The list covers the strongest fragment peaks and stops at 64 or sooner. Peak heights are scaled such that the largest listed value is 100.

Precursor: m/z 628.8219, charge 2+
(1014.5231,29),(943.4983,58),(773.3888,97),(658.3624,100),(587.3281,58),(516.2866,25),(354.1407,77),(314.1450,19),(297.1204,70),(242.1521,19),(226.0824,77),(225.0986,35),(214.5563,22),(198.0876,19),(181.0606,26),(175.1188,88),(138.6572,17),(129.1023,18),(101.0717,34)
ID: QNAGLDAAAQAAR
Assignment confidence: 0.99
Modifications: none
Monoisotopic mass: 1255.6269 Da
Precursor mass error: +1.9 ppm
Backbone bonds with an ion: 7 of 12
Residues the ladder does not order: Q1-N2, G4-L5, A9-A12
Fragment assignments: 175.1188 is y1 +R, 516.2866 is y5, 587.3281 is y6 +A, 658.3624 is y7 +A, 773.3888 is y8 +D, 943.4983 is y10 +GL, 1014.5231 is y11 +A, 314.1450 is b3 +QNA, 225.0986 is b2-H2O, 226.0824 is b2-NH3, 297.1204 is b3-NH3, 354.1407 is b4-NH3, 101.0717 is a1

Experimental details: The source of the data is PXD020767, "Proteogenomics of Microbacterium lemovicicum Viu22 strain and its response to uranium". In terms of species, the sample is from Microbacterium sp. LEw-1055. Sample details: strain: Viu22. Cleaved with trypsin. Instrument = Q Exactive HF.